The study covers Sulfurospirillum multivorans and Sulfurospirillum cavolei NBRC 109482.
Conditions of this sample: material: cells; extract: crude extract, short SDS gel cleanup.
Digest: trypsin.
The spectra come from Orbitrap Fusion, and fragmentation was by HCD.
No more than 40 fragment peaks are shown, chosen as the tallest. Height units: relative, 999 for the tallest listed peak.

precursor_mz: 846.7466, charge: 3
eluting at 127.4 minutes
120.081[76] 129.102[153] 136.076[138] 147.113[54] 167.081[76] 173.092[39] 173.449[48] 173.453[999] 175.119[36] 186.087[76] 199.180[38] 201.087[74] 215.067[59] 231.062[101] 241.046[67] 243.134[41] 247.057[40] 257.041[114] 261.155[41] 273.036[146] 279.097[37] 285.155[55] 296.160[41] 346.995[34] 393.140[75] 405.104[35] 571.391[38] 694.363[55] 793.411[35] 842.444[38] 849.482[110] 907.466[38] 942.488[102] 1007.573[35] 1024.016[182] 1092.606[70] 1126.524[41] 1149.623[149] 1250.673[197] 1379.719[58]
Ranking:
1) YDNVYAEVSFDIDGKKPGHVER (confidence 90%)
Bonds covered: 8 of 21; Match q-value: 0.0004; Protein match: Extracellular solute-binding protein, family 1 (SMUL_2868, A0AA86ANI4); Position in protein: 231-252; Species: Sulfurospirillum multivorans; Order taken from the database: Y1-D2, A6-E7, V8-D13, G14-K16, P17-E21
Annotation: 120.081 -> imm F; 136.076 -> imm Y; 175.119 -> y1+; 279.097 -> b2+; 393.140 -> b3+; 694.363 -> y6+; 842.444 -> y15++; 942.488 -> y17++; 1007.573 -> y9+; 1024.016 -> y18++
Probably co-isolated: EALETGGSVYDIVLAR (2+, m/z 846.95): 201.087 -> b2+; 571.391 -> y5+; 849.482 -> y7+; 1092.606 -> y10+; 1149.623 -> y11+; 1250.673 -> y12+; 1379.719 -> y13+